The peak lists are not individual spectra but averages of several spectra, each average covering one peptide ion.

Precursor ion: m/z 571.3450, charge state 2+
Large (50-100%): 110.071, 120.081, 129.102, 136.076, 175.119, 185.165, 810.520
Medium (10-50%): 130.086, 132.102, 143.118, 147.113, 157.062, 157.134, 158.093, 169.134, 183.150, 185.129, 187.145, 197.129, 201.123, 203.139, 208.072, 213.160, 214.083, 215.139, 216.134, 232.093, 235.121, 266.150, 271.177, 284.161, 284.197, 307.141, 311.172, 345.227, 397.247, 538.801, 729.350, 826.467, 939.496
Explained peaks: 132.102 -> y1+, 185.129 -> y2-H2O+, 185.165 -> a2+, 203.139 -> y2+, 213.160 -> b2+, 266.150 -> internal PSV-H2O, 284.161 -> internal PSV, 284.197 -> internal VLA, 397.247 -> internal PSVL, 826.467 -> b8+
Leading candidate: VLDSKPSVLAL (0.90)
Modifications: none
Calculated monoisotopic mass: 1140.6754 Da
Matched intensity: 31%
Cleavages seen: 4 of 10
Species: Escherichia coli
Stretches of unproven order: V1-L2, D3-V8

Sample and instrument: The sample was prepared from Escherichia coli. The peptide ions were fragmented by HCD.